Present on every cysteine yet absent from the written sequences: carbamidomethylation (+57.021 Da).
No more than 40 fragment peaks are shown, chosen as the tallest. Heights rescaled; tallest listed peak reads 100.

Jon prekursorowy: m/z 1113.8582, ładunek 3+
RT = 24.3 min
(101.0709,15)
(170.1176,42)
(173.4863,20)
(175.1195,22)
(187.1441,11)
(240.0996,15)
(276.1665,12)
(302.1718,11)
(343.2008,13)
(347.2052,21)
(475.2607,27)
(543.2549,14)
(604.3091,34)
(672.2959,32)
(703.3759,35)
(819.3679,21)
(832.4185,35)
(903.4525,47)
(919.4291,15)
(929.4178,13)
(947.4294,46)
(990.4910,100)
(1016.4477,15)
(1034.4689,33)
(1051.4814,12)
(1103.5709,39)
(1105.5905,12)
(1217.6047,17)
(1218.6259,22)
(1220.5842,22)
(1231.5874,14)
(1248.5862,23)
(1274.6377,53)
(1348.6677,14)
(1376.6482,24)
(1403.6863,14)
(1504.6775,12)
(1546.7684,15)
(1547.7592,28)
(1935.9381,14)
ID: EREQEFQSK[+86.0368]QQAAM[+15.9949]GSQGNLSAEVEQATR 0.90
Modified residues: hydroxyisobutyrylation on K9 and oxidation on M14 | Elemental formula: C135H219N43O54S | Intensity explained: 74% | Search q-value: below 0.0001 | Species: Mus musculus
Matched peaks:
(101.0709,15) immonium Q
(170.1176,42) none
(173.4863,20) none
(175.1195,22) y1
(187.1441,11) none
(240.0996,15) none
(276.1665,12) y2
(302.1718,11) int. SK[+86.0368]
(343.2008,13) int. K[+86.0368]Q
(347.2052,21) y3
(475.2607,27) y4
(543.2549,14) b4
(604.3091,34) y5
(672.2959,32) b5
(703.3759,35) y6
(819.3679,21) b6
(832.4185,35) y7
(903.4525,47) y8
(919.4291,15) a7
(929.4178,13) b7-H2O
(947.4294,46) b7
(990.4910,100) y9
(1016.4477,15) b8-H2O
(1034.4689,33) b8
(1051.4814,12) none
(1103.5709,39) y10
(1105.5905,12) none
(1217.6047,17) y11
(1218.6259,22) none
(1220.5842,22) none
(1231.5874,14) none
(1248.5862,23) b9
(1274.6377,53) y12
(1348.6677,14) none
(1376.6482,24) b10
(1403.6863,14) none
(1504.6775,12) none
(1546.7684,15) y15
(1547.7592,28) none
(1935.9381,14) none

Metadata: The sample under study is from Mus musculus. Proteins were proteolysed with trypsin. The mass spectrometer used was Q Exactive Plus, with HCD as the fragmentation method.